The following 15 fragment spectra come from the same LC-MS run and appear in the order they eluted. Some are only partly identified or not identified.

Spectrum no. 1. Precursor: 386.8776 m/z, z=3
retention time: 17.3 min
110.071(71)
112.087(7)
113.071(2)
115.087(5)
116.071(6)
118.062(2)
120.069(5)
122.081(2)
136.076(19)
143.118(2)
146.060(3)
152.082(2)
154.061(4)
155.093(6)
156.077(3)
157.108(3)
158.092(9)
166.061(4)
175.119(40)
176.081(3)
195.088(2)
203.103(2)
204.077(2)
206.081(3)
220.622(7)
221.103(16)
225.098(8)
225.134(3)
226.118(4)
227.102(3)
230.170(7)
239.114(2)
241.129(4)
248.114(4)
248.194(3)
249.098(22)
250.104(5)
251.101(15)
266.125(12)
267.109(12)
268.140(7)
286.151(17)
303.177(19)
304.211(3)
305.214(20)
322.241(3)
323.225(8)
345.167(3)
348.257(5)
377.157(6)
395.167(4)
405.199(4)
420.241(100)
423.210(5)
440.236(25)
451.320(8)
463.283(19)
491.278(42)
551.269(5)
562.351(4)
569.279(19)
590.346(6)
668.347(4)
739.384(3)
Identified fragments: y1 +R at 175.119, y2 +Q at 303.177, y3 +H at 440.236, y3²⁺ at 220.622, y4 +E at 569.279, y5 +V at 668.347, y6 +A at 739.384, b1 +[TMTpro]-N[Deamidated] at 420.241, b2 +A at 491.278, b3 +V at 590.346, y1-H2O at 157.108, y1-NH3 at 158.092, y2-NH3 at 286.151, y3-NH3 at 423.210, y4-H2O at 551.269, a2 at 463.283, a3 at 562.351, internal-EH-CO at 239.114, internal-EH-H2O at 249.098, internal-HQ at 266.125, internal-EH at 267.109, internal-EHQ-H2O at 377.157, internal-EHQ at 395.167, imm. H at 110.071, imm. R-NH3 at 112.087, cleaved tag at 305.214
Best match: [TMTpro]-N[Deamidated]AVEHQR - high, 99%
Precursor mass error: -0.3 ppm
Protein match: Kinectin (Ktn1, Q61595)

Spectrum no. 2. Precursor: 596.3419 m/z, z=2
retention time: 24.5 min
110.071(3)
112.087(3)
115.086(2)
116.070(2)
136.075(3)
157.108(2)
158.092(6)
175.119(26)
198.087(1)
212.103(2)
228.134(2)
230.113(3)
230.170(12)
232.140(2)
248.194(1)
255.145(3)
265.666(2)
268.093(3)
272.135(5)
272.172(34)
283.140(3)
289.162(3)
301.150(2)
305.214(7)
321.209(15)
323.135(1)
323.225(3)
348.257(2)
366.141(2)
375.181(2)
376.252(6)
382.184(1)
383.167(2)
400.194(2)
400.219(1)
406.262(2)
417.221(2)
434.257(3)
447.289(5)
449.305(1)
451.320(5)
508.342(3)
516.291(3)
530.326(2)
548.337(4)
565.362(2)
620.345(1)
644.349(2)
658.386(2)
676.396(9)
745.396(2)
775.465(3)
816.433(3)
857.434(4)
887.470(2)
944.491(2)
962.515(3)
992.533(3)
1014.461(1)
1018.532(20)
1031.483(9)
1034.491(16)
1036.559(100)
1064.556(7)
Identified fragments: y1 +R at 175.119, y2 +N at 289.162, y3 +Q at 417.221, y4 +V at 516.291, y5 +Q at 644.349, y6 +T at 745.396, y7 +A at 816.433, b1 +[TMTpro]-A at 376.252, b2 +A at 447.289, b3 +T at 548.337, b4 +Q at 676.396, b5 +V at 775.465, y1-H2O at 157.108, y1-NH3 at 158.092, y2-NH3 at 272.135, y3-NH3 at 400.194, b3-H2O at 530.326, b4-H2O at 658.386, a1 at 348.257, internal-ATQ-H2O at 283.140, internal-ATQ at 301.150, internal-ATQV at 400.219, imm. R-NH3 at 112.087, cleaved tag at 305.214
Best match: [TMTpro]-AATQVQNR - high, 99%
Precursor mass error: +0.0 ppm
Protein match: E3 ubiquitin-protein ligase TRIM33 (Trim33, Q99PP7)

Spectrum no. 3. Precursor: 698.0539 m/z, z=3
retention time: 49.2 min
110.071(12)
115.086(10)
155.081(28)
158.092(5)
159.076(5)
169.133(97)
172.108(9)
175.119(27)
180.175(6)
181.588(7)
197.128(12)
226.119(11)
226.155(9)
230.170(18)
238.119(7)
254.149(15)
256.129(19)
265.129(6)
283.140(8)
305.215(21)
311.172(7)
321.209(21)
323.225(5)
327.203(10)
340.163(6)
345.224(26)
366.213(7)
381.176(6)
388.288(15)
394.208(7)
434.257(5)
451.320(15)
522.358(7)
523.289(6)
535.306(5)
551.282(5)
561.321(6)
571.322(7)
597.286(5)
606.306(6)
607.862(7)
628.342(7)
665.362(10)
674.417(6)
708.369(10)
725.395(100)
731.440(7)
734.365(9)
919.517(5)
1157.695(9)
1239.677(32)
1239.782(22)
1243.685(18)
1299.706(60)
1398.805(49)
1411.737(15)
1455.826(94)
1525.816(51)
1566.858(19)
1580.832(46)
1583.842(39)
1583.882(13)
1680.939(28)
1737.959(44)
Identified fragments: y1 +R at 175.119, y3 +GL at 345.224, y5 +PE at 571.322, y6 +G at 628.342, y7 +P at 725.395, y8 +K[TMTpro] at 1157.695, y9²⁺ +G at 607.862, y11 +PS at 1398.805, y12 +G at 1455.826, y13 +Q at 1583.882, y14 +P at 1680.939, y15 +G at 1737.959, b2 +TG at 159.076, b3 +P at 256.129, y1-NH3 at 158.092, y7-NH3 at 708.369, y13-NH3 at 1566.858, b3-H2O at 238.119, b5-H2O at 394.208, internal-GPV at 254.149, internal-GPQ at 283.140, internal-GPVG at 311.172, internal-GPQG at 340.163, internal-PGPE at 381.176, internal-PGPEGL at 551.282, internal-PSGK[TMTpro] at 674.417, cleaved tag at 305.215
Best match: TGPVGPQGPSGK[TMTpro]PGPEGLR - high, 99%
Precursor mass error: +0.1 ppm
Protein match: Collagen alpha-1(XI) chain (Col11a1, Q61245)

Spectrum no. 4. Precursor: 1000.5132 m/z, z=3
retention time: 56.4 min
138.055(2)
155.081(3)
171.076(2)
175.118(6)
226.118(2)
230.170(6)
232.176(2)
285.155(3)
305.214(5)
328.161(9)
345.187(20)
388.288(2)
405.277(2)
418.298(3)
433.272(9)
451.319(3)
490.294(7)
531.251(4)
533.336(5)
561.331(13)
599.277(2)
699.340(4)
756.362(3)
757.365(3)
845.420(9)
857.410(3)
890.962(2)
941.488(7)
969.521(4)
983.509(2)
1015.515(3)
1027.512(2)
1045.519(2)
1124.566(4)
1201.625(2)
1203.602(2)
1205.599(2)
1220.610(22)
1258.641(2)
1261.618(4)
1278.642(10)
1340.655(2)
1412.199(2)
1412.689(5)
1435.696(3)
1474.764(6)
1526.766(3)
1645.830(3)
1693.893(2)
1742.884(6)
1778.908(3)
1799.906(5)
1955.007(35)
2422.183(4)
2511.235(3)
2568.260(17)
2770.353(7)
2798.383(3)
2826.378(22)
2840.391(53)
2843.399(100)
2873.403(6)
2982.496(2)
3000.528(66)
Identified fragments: y1 +R at 175.118, y3 +P[Oxidation]G at 345.187, y5 +GE at 531.251, y7 +PA at 699.340, y8 +G at 756.362, y9 +T at 857.410, y11 +GL at 1027.512, y12 +P at 1124.566, y14 +GP at 1278.642, y16 +PV at 1474.764, y21 at 1955.007, b1 +[TMTpro]-Q at 433.272, b2 +G at 490.294, b3 +A at 561.331, b9 at 1045.519, b10 +R at 1201.625, b11 +G at 1258.641, b17 at 1778.908, b20²⁺ +PPG at 1015.515, y3-NH3 at 328.161, y13-H2O at 1203.602, y14-NH3 at 1261.618, y27-NH3 at 2422.183, a1 at 405.277, a3 at 533.336, internal-GAP at 226.118, cleaved tag at 305.214
Best match: [TMTpro]-QGAPGASGDRGPP[Oxidation]GPVGPPGLTGPAGEP[Oxidation]GR - medium, 70%

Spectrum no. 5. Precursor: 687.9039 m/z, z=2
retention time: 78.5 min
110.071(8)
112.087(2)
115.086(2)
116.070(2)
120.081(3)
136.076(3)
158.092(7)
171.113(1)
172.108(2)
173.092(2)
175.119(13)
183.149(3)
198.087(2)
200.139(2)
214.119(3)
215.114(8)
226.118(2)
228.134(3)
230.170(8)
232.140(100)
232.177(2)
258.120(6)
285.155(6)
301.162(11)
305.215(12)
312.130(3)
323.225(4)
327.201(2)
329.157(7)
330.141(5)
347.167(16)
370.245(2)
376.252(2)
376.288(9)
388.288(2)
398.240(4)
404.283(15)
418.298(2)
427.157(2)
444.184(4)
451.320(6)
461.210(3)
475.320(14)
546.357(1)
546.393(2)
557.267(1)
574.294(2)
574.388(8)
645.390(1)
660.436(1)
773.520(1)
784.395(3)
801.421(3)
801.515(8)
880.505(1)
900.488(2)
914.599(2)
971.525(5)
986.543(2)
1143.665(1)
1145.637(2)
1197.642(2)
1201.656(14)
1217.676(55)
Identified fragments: y1 +R at 175.119, y2 +G at 232.140, y3 +N[Deamidated] at 347.167, y4 +N at 461.210, y5 +L at 574.294, y7 +NI at 801.421, y8 +V at 900.488, y9 +A at 971.525, b1 +[TMTpro]-V at 404.283, b2 +A at 475.320, b3 +V at 574.388, b5 +NI at 801.515, b6 +L at 914.599, b8 +NN[Deamidated] at 1143.665, y1-NH3 at 158.092, y2-NH3 at 215.114, y3-H2O at 329.157, y3-NH3 at 330.141, y4-NH3 at 444.184, y5-NH3 at 557.267, y7-NH3 at 784.395, a1 at 376.288, a3 at 546.393, a5 at 773.520, internal-AV at 171.113, internal-NI-CO at 200.139, internal-VN at 214.119, internal-NI at 228.134, internal-AVN at 285.155, internal-VNI at 327.201, internal-AVNI at 398.240, imm. R-NH3 at 112.087, cleaved tag at 305.215
Best match: [TMTpro]-VAVNILNN[Deamidated]GR - high, 99%
Precursor mass error: -1.4 ppm
Protein match: Very long-chain specific acyl-CoA dehydrogenase, mitochondrial (Acadvl, P50544)

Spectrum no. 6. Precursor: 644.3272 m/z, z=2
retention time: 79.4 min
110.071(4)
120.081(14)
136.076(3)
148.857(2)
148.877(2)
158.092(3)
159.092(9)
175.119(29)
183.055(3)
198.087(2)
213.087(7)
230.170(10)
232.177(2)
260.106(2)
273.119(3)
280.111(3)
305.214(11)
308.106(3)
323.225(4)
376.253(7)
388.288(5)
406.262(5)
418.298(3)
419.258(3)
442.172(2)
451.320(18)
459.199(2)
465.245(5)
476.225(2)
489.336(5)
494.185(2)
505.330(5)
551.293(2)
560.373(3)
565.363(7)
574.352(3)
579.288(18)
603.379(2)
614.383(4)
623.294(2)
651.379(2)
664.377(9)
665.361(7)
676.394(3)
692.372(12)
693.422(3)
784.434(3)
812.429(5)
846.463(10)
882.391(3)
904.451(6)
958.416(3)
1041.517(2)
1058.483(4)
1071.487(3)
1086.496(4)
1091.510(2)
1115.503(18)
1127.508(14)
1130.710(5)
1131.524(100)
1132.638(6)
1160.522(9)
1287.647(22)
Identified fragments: y1 +R at 175.119, y3 +WD at 476.225, y4 +F at 623.294, y6 +VC[Carbamidomethyl] at 882.391, b1 +[TMTpro]-T at 406.262, b2 +V at 505.330, b3 +C[Carbamidomethyl] at 665.361, b4 +F at 812.429, y1-NH3 at 158.092, y2-NH3 at 273.119, y3-NH3 at 459.199, a4 at 784.434, parent at 1287.647, imm. F at 120.081, imm. W at 159.092, cleaved tag at 305.214
Best match: [TMTpro]-TVC[Carbamidomethyl]FWDR - fairly high, 95%
Precursor mass error: -0.3 ppm
Protein match: Myeloid-associated differentiation marker (Myadm, O35682)

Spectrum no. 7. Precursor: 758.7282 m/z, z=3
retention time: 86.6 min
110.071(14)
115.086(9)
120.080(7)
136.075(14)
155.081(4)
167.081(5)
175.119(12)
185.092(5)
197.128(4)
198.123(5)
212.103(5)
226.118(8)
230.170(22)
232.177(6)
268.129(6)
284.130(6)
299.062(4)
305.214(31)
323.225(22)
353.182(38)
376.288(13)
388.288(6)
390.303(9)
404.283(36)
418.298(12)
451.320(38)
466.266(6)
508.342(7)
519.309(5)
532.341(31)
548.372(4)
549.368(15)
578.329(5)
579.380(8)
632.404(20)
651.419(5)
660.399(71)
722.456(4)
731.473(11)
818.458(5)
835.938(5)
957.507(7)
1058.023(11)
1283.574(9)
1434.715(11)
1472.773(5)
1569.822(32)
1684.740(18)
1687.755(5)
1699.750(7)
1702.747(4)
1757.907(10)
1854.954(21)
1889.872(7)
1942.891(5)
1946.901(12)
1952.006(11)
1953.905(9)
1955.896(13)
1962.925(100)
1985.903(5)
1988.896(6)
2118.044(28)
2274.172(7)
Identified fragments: y1 +K[TMTpro] at 451.320, y2 +Q at 579.380, y9 at 1434.715, b1 +[TMTpro]-L at 418.298, b2 +C[Carbamidomethyl] at 578.329, a1 at 390.303, parent at 2274.172, imm. Y at 136.075, cleaved tag at 305.214
Best match: [TMTpro]-LC[Carbamidomethyl]YVGYNIEQEQK[TMTpro] + a sodium ion in place of a proton (+21.982 Da) (site open) - low, 40%

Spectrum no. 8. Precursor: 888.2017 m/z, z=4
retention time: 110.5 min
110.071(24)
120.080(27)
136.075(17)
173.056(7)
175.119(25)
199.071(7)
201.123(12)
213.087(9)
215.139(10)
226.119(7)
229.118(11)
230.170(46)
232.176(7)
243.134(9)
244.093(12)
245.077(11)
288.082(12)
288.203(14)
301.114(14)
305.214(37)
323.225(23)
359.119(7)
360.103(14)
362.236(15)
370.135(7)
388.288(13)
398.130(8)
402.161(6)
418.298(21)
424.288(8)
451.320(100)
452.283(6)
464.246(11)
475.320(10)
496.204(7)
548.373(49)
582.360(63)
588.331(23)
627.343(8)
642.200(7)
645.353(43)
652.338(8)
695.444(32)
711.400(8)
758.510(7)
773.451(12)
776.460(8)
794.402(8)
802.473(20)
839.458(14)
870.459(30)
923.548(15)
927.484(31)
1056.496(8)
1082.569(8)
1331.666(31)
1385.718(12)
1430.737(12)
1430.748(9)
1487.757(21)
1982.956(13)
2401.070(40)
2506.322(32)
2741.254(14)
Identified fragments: y1 +K[TMTpro] at 451.320, y2 +M at 582.360, y3 +I at 695.444, y5 +DI at 923.548, b1 +[TMTpro]-G at 362.236, b3 +PE at 588.331, b4 +G at 645.353, b6 +PQ at 870.459, b7 +G at 927.484, b11 at 1331.666, b12 +V at 1430.737, b13 +G at 1487.757, b18 at 1982.956, b19²⁺ +E at 1056.496, b21 +C[Carbamidomethyl]E at 2401.070, b4-H2O at 627.343, internal-LD-CO at 201.123, internal-PD at 213.087, internal-EI-CO at 215.139, internal-PQ at 226.119, internal-LD at 229.118, internal-EI at 243.134, internal-DE at 245.077, internal-P[Oxidation]P[Oxidation]GPD at 496.204, imm. H at 110.071, cleaved tag at 305.214
Best match: [TMTpro]-GPEGPQGPP[Oxidation]GHVGP[Oxidation]P[Oxidation]GPDEC[Carbamidomethyl]EILDIIMK[TMTpro] - very low, 30%; else [TMTpro]-GPEGPQGPP[Oxidation]GHVGPP[Oxidation]GP[Oxidation]DEC[Carbamidomethyl]EILDIIMK[TMTpro] - very low, 30%
Localization is not certain.

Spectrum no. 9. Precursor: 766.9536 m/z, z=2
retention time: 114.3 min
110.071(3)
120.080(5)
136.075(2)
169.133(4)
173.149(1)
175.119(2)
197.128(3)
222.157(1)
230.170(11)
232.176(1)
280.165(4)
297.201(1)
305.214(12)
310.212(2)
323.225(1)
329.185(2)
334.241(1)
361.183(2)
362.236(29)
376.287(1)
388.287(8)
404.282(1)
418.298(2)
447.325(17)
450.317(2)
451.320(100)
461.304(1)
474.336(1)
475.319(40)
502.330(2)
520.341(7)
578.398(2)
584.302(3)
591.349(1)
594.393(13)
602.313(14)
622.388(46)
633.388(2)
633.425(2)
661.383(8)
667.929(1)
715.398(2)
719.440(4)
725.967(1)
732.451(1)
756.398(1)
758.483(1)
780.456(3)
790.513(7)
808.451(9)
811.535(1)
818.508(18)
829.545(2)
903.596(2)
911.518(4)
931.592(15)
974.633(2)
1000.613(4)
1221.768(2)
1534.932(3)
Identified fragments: y1 +K[TMTpro] at 451.320, y2 +C[Trioxidation] at 602.313, y3 +L at 715.398, y5 +PV at 911.518, b1 +[TMTpro]-G at 362.236, b2 +I at 475.319, b3 +F at 622.388, b4 +P at 719.440, b5 +V at 818.508, b6 +L at 931.592, y2-H2O at 584.302, a1 at 334.241, a2 at 447.325, a3 at 594.393, a5 at 790.513, a6 at 903.596, internal-PV-CO at 169.133, internal-PV at 197.128, internal-PVL at 310.212, imm. F at 120.080, cleaved tag at 305.214
Best match: [TMTpro]-GIFPVLC[Trioxidation]K[TMTpro] - fairly high, 90%
Precursor mass error: -0.2 ppm
Protein match: Pyruvate kinase PKM (Pkm, P52480)

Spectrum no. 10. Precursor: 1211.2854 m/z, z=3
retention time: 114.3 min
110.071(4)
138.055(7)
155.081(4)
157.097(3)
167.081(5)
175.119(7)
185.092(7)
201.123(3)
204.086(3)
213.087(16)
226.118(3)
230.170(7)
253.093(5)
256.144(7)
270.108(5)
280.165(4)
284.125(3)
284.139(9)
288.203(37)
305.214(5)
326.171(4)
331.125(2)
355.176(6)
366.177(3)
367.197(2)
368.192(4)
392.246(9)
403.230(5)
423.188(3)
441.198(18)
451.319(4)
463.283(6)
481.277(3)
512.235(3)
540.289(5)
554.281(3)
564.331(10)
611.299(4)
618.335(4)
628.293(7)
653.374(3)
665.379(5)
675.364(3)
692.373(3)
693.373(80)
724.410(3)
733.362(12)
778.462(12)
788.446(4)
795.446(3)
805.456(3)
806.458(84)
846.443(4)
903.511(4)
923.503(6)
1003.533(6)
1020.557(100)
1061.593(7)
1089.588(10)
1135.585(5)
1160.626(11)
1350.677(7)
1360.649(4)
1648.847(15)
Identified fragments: y1 +R at 175.119, b1 +[TMTpro]-S at 392.246, b4 +TEA at 693.373, b5 +L at 806.458, b6 +P at 903.511, b4-H2O at 675.364, b5-H2O at 788.446, a4 at 665.379, a5 at 778.462, internal-PAD at 284.125, internal-VHE at 366.177, imm. H at 110.071, cleaved tag at 305.214
Best match: [TMTpro]-STEALPERAEAVHEALESLESVLRHPADN[Deamidated]R - low, 50%; else [TMTpro]-STEALPERAEAVHEALESLESVLRHPADNR isolated at M+1 - very low, 10%
Deamidation and a 13C precursor both add about 1 Da.

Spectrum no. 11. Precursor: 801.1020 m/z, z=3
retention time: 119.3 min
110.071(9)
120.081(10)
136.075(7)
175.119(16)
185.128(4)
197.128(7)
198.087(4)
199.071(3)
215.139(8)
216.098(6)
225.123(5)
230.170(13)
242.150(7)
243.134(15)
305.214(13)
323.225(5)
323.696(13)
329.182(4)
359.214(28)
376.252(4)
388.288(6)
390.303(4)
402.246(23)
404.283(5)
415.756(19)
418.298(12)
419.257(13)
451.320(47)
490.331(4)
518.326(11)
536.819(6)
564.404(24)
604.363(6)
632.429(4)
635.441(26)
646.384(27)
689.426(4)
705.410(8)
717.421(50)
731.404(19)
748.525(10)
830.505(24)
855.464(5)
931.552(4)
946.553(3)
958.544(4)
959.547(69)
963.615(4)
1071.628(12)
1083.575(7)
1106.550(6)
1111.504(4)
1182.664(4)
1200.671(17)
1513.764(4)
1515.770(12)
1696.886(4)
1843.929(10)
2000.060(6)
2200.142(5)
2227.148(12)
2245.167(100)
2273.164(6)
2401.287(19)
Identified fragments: no ion series assigned
Best match: unidentified

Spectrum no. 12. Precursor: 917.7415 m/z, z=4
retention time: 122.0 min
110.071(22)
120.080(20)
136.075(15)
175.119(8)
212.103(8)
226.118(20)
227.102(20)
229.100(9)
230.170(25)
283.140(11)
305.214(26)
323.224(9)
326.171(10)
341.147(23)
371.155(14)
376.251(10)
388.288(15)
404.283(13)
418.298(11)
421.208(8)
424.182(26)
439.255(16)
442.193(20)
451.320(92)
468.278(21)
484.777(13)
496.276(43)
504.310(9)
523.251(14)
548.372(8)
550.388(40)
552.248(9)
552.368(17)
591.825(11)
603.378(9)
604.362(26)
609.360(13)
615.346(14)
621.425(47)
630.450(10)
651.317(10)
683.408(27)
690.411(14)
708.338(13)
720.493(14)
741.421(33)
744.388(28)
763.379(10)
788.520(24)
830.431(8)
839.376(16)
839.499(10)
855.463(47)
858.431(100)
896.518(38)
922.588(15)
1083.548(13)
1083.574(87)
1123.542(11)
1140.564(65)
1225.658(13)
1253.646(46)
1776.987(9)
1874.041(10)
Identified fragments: y1 +K[TMTpro] at 451.320, y2 +V at 550.388, y3 +A at 621.425, y4 +V at 720.493, y6 +TT at 922.588, y14 at 1776.987, y15 +P at 1874.041, b1 +[TMTpro]-Y at 468.278, b2 +F at 615.346, b3 +E at 744.388, b4 +N at 858.431, b6 +PQ at 1083.548, b7 +G at 1140.564, b8 +I at 1253.646, b7-NH3 at 1123.542, a4 at 830.431, a8 at 1225.658, internal-NP at 212.103, internal-PQ at 226.118, internal-PE at 227.102, internal-PQG at 283.140, internal-ENP at 341.147, internal-PPPE at 421.208, internal-PENT at 442.193, internal-PPPEM at 552.248, internal-PPPEMV at 651.317, imm. F at 120.080, imm. Y at 136.075, cleaved tag at 305.214
Best match: [TMTpro]-YFENPQGIPENTVPPPEMVGMITTVAVK[TMTpro] isolated at M+1 - high, 98%

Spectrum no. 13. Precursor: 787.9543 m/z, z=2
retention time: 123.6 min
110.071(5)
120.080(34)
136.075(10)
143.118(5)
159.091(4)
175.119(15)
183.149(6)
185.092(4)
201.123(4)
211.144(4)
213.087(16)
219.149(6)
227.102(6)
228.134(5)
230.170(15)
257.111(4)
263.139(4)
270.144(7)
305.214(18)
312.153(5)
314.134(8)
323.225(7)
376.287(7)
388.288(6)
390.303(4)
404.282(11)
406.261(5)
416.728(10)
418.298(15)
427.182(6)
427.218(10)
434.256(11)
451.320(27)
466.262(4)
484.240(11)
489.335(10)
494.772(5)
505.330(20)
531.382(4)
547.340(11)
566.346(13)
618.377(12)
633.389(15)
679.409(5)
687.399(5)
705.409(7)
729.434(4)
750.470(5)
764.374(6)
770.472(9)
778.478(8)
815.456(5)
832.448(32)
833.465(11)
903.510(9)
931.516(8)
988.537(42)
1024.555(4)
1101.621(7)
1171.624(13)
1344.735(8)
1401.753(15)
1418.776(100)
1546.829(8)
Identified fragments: y1 +R at 175.119, y9 at 1024.555, y10 +F at 1171.624, b1 +[TMTpro]-V at 404.282, b4 +FAG at 679.409, b5 +V at 778.478, a1 at 376.287, imm. F at 120.080, cleaved tag at 305.214
Best match: [TMTpro]-VFAGVFNTFLR - medium, 80%

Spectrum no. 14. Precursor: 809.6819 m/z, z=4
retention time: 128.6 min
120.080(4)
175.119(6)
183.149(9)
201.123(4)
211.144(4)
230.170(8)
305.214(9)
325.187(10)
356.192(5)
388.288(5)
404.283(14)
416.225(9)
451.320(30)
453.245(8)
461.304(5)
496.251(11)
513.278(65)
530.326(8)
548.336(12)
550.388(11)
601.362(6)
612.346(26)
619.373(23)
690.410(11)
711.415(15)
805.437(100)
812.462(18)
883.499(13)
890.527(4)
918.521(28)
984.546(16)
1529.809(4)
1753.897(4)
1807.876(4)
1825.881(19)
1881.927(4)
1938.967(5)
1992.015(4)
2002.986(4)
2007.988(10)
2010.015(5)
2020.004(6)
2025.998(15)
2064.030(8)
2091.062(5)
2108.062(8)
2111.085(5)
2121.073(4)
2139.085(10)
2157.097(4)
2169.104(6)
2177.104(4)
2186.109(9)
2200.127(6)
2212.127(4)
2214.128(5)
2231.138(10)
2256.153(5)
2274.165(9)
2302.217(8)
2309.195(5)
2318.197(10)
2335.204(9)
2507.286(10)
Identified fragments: y1 +R at 175.119, y4 +PSG at 416.225, y5 +P at 513.278, y6 +V at 612.346, y7 +V at 711.415, y8 +T at 812.462, y9 +A at 883.499, y10 +T at 984.546, y20 at 2108.062, y22 +PI at 2318.197, b1 +[TMTpro]-V at 404.283, b2 +G at 461.304, b3 +S at 548.336, b4 +A at 619.373, b5 +A at 690.410, b6 +D at 805.437, b7 +I at 918.521, b15 at 1825.881, b16 +L at 1938.967, b17 +S at 2025.998, b18 +L at 2139.085, y5-NH3 at 496.251, b3-H2O at 530.326, b4-H2O at 601.362, b15-H2O at 1807.876, b17-H2O at 2007.988, b18-H2O at 2121.073, b20-H2O at 2335.204, b22-H2O at 2507.286, a7 at 890.527, a18 at 2111.085, internal-IP-CO at 183.149, internal-IS at 201.123, internal-IP at 211.144, internal-PIN at 325.187, cleaved tag at 305.214
Best match: [TMTpro]-VGSAADIPINISETDLSLLTATVVPPSGR with a calcium ion in place of two protons (+37.947 Da) (unlocalised) - fairly high, 90%
Protein match: Filamin-A (Flna, Q8BTM8)

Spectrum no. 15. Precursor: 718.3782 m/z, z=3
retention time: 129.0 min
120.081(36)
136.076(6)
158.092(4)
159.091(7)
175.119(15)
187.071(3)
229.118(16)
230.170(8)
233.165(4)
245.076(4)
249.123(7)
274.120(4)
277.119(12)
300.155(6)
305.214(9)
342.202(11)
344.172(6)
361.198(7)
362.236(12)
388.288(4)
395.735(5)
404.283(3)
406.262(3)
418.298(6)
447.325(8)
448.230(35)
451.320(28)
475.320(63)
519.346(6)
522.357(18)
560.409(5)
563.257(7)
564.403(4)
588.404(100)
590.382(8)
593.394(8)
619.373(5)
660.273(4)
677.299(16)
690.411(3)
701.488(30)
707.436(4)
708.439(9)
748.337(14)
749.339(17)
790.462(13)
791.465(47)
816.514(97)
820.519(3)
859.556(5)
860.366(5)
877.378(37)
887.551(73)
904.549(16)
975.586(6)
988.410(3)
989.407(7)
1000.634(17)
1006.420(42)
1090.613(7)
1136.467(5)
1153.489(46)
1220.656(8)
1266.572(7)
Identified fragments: y1 +R at 175.119, y2 +W at 361.198, y3 +S at 448.230, y4 +D at 563.257, y5 +N at 677.299, y6 +A at 748.337, y7 +E at 877.378, y8 +E at 1006.420, y9 +F at 1153.489, y10 +L at 1266.572, b1 +[TMTpro]-G at 362.236, b2 +I at 475.320, b3 +L at 588.404, b4 +L at 701.488, b5 +D at 816.514, b6 +A at 887.551, b7 +L at 1000.634, y1-NH3 at 158.092, y2-NH3 at 344.172, y5-NH3 at 660.273, y8-H2O at 988.410, y9-NH3 at 1136.467, a2 at 447.325, a3 at 560.409, a6 at 859.556, internal-DA at 187.071, internal-LD at 229.118, internal-FE-CO at 249.123, internal-SW at 274.120, internal-FE at 277.119, internal-LDA at 300.155, internal-LLD at 342.202, imm. F at 120.081, imm. W at 159.091, cleaved tag at 305.214
Best match: [TMTpro]-GILLDALFEEANDSWR - high, 99%
Precursor mass error: +0.1 ppm
Protein match: Fatty acid synthase (Fasn, P19096)

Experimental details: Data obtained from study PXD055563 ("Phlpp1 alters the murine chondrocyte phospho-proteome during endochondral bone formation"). Species sampled: Mus musculus. Experimental condition: material: chondrocytes; extract: total protein (unenriched); fraction: 08. Proteolytic enzyme: trypsin. The instrument was Orbitrap Fusion Lumos.